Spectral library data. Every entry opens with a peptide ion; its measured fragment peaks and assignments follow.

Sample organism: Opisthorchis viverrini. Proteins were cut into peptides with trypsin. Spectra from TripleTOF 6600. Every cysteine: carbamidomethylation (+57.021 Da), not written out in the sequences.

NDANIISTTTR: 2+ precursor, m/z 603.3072
202.080|2179 [a2]
223.927|1333
230.077|4665 [b2]
240.092|1345
293.092|1333
301.109|1333 [b3]
339.139|1333
370.121|2012
385.287|1333
423.224|1333
478.257|1512 [y4]
483.225|2012
488.819|1345
528.236|3999 [b5]
565.292|9999 [y5]
594.303|3513 [precursor-H2O++]
599.368|5331
642.351|1888
678.363|6664 [y6]
678.400|3999
729.347|1345
739.409|4250
790.877|2068
791.490|1234 [y7]
829.410|1345 [b8]
834.419|1111
840.464|1111
860.493|1333
868.378|3332
905.496|3222 [y8]
905.549|1999
919.299|1333
959.483|1345 [y9-NH3]
967.449|1111
976.525|2179
976.538|1222 [y9]
1028.544|1111
1091.550|1111 [y10]
1170.555|3344
1183.550|1345
1538.646|1111
How sure: high, 99%